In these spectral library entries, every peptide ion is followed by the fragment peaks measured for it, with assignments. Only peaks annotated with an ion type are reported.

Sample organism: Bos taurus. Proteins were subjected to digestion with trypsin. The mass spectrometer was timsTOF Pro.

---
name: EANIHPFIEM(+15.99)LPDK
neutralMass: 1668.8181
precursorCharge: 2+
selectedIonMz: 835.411
mz_array: [1669.814, 1311.630, 1242.607, 1105.548, 1051.518, 1041.552, 861.431, 656.314, 565.270, 547.257, 537.271, 472.268, 428.209, 400.214, 359.189, 315.128]
intensity_array: [100, 2, 7, 14, 2, 4, 4, 2, 13, 5, 9, 4, 4, 2, 9, 2]
assignment: ["precursor", "b11", "y10", "y9", "b9", "y9-CH4SO", "y7", "b11²⁺", "b5", "b5-H2O", "a5", "y4", "b4", "a4", "y3", "b3"]
Confidence in the match: 0.99

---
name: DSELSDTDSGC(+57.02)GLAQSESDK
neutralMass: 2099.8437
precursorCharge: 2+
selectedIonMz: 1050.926
mz_array: [2100.831, 1656.665, 1167.411, 950.350, 863.318, 828.831, 764.332, 748.304, 693.316, 647.254, 565.239, 478.212, 445.189, 427.181, 419.138, 417.195, 332.108, 331.141, 314.097]
intensity_array: [100, 6, 7, 5, 16, 10, 32, 7, 6, 14, 4, 6, 18, 4, 4, 7, 10, 6, 4]
assignment: ["precursor", "y16", "b11", "b9", "b8", "y16²⁺", "y7", "b7", "y6", "b6", "y5", "y4", "b4", "b4-H2O", "internal SDTD", "a4", "b3", "internal C(+57.02)GL", "b3-H2O"]
Confidence in the match: 0.99

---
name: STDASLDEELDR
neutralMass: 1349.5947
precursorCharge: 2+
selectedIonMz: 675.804
mz_array: [1162.514, 1047.481, 976.455, 958.435, 889.423, 776.338, 758.328, 661.314, 462.182, 444.175, 403.227, 375.154, 357.140, 286.098]
intensity_array: [50, 19, 85, 19, 48, 100, 7, 26, 7, 8, 6, 7, 6, 9]
assignment: ["y10", "y9", "y8", "y8-H2O", "y7", "y6", "y6-H2O", "y5", "b5", "b5-H2O", "y3", "b4", "b4-H2O", "b3-H2O"]
Confidence in the match: 0.99

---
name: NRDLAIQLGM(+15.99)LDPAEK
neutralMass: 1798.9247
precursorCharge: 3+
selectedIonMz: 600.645
mz_array: [989.492, 876.404, 819.390, 811.423, 683.380, 672.355, 655.384, 570.297, 559.266, 499.253, 444.249, 342.191, 276.159]
intensity_array: [19, 100, 25, 77, 62, 13, 35, 84, 13, 10, 23, 17, 10]
assignment: ["y9", "y8", "y7", "b7", "b6", "y6", "a6", "b5", "y5", "b4", "y4", "b6²⁺", "y2"]
Confidence in the match: 0.99